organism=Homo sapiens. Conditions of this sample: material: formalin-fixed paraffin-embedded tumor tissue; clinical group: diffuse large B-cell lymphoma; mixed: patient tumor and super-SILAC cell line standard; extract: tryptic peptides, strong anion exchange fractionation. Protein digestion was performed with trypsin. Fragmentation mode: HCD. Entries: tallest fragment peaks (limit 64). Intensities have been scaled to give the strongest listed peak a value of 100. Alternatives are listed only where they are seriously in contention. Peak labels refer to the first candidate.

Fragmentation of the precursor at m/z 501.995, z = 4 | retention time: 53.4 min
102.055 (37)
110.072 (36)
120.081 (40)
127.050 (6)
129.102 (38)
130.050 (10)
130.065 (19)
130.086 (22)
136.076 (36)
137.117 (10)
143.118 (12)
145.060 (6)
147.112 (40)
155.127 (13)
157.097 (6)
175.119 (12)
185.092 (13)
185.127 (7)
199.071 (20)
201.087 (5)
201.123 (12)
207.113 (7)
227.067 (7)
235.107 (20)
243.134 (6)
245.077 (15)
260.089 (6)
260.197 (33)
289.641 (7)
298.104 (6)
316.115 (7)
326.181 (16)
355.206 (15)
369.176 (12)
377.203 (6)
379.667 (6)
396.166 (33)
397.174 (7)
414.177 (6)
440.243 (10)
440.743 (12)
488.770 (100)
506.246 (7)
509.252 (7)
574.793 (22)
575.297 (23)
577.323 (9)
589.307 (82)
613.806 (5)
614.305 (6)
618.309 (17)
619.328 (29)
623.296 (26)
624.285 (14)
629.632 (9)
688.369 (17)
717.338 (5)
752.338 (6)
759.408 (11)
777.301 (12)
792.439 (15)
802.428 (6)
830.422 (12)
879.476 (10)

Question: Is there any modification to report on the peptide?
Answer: Nope.

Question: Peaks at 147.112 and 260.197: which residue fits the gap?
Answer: The distance between the peaks is 113.085, which fits the residue mass of leucine or isoleucine (L/I), 113.084.

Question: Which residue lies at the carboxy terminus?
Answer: Lysine, K.

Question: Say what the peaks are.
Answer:
y1	147.11
y2	260.20
y5	577.32
y7	792.44
y8	879.48
y8++	440.24
y9++	488.77
y9+++	326.18
y11++	574.79
y12++	618.31
b3	414.18
y1-H2O	129.10
y1-NH3	130.09
b3-H2O	396.17
b4-H2O	509.25
b5-H2O	623.30
b6-H2O	752.34
a1	102.06
internal SG-H2O	127.05
internal SG	145.06
internal PS-CO	157.10
internal PS	185.09
internal EI	243.13
internal SGD	260.09
H immonium	110.07
F immonium	120.08
y11++ iso1	575.30

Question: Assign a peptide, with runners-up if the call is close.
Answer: {"EFHLNESGDPSSKSTEIK": 0.99}

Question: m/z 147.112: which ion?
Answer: It is y1 at m/z 147.112: the last residue (K), charge 1+.